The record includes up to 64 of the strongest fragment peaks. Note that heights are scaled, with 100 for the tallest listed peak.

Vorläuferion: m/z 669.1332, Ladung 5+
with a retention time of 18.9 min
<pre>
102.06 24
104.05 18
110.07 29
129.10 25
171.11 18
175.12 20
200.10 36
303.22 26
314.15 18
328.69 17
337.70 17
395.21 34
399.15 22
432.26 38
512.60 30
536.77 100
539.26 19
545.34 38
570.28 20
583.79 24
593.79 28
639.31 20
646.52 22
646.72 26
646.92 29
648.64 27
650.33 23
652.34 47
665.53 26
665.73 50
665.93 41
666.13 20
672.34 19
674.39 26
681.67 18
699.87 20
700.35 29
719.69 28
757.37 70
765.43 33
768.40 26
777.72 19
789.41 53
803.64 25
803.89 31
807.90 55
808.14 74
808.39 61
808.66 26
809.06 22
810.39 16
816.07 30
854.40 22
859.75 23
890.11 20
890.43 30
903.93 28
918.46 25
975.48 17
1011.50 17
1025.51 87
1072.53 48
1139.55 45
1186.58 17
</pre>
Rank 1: IGSSHGIIMDNSDKDHVHVLNPGEDEIEKR
Posterior probability: 99%
Chemical formula: C140H225N43O50S | Calculated mass: 3340.6106 Da | Mass error: +5.7 ppm | Bonds covered: 21 of 29 | Taxon: Methanococcus maripaludis | Observed mass: 3340.630 Da | Residues the ladder does not order: S3-G6, N11-H16
Annotated peaks: 175.12 (y(1)), 303.22 (y(2)), 432.26 (y(3)), 545.34 (y(4)), 674.39 (y(5)), 337.70 (y(5) 2+), 789.41 (y(6)), 395.21 (y(6) 2+), 918.46 (y(7)), 975.48 (y(8)), 1072.53 (y(9)), 536.77 (y(9) 2+), 1186.58 (y(10)), 593.79 (y(10) 2+), 650.33 (y(11) 2+), 699.87 (y(12) 2+), 768.40 (y(13) 2+), 512.60 (y(13) 3+), 777.72 (y(20) 3+), 816.07 (y(21) 3+), 859.75 (y(22) 3+), 646.52 (y(29) 5+), 171.11 (b(2)), 539.26 (b(6)), 652.34 (b(7)), 765.43 (b(8)), 1011.50 (b(10)), 854.40 (b(16) 2+), 903.93 (b(17) 2+), 648.64 (b(18) 3+), 681.67 (b(19) 3+), 757.37 (b(21) 3+), 328.69 (y(5)-H2O 2+), 665.53 (prec-H2O 5+), 665.73 (prec-NH3 5+), 399.15 (int. PGED), 102.06 (immonium E), 104.05 (immonium M), 110.07 (immonium H), 646.72 (y(29) 5+ 13C), 646.92 (y(29) 5+ 13C2), 665.93 (prec-NH3 5+ 13C), 666.13 (prec-NH3 5+ 13C2)

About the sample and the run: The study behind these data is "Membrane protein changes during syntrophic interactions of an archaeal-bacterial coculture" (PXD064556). The study's record names Nitratidesulfovibrio vulgaris str. Hildenborough and Methanococcus maripaludis S2. Conditions of this sample: material: whole cells; medium: CCMA medium, anaerobic, 37 °C; time: stationary phase. Proteolytic enzyme: trypsin. Spectra were acquired by HCD fragmentation; the instrument was Orbitrap Exploris 480.